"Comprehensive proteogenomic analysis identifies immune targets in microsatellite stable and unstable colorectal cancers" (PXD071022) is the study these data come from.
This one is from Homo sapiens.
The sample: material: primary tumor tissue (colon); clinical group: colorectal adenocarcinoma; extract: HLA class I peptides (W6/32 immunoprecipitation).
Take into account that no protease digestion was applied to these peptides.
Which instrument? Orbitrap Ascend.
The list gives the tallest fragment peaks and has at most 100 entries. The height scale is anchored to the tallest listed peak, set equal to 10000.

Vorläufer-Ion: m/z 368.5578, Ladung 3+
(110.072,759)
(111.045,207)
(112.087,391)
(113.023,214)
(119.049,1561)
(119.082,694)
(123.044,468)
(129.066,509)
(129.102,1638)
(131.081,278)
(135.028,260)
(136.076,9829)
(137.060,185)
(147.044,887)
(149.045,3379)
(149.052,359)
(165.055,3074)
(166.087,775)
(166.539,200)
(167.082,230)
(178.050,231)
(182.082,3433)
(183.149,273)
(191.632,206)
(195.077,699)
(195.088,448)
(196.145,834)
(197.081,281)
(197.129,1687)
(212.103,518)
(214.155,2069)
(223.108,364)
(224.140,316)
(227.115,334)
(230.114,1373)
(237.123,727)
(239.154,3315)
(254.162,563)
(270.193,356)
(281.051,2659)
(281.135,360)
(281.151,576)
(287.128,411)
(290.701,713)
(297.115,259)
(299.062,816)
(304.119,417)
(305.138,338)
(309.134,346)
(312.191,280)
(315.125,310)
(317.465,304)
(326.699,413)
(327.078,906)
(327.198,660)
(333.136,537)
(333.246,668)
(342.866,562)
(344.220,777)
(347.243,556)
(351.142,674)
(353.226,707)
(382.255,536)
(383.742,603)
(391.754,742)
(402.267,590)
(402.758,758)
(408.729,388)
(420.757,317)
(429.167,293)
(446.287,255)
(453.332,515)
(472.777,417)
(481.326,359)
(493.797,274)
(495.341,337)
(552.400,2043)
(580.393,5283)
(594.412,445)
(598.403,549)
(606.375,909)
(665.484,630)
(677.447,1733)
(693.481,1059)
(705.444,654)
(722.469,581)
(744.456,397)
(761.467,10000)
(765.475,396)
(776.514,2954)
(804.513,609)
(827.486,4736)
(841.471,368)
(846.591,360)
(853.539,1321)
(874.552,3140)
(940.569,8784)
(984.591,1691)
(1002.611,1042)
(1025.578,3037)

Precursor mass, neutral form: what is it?
Evaluating 3 × (m/z − 1.00728) gives 1102.652 Da.

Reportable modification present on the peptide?
Negative.

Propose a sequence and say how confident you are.
* TQIPRKVVY (98%)

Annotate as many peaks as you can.
112.09 [imm R-NH3], 136.08 [imm Y], 182.08 [y1], 212.10 [b2-H2O], 230.11 [b2], 281.15 [y2], 382.26 [int(PRK)], 481.33 [int(PRKV)], 495.34 [int(IPRK)], 580.39 [int(PRKVV)], 761.47 [y6], 874.55 [y7], 1002.61 [y8]

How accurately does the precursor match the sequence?
We calculate m/z 368.5572, so the error is +1.5 ppm.

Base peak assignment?
The annotation at m/z 761.467 is y6, which stands for the last 6 residues (PRKVVY), charge 1+.

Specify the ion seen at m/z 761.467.
m/z 761.467 is labelled y6, which refers to the last 6 residues (PRKVVY), charge 1+.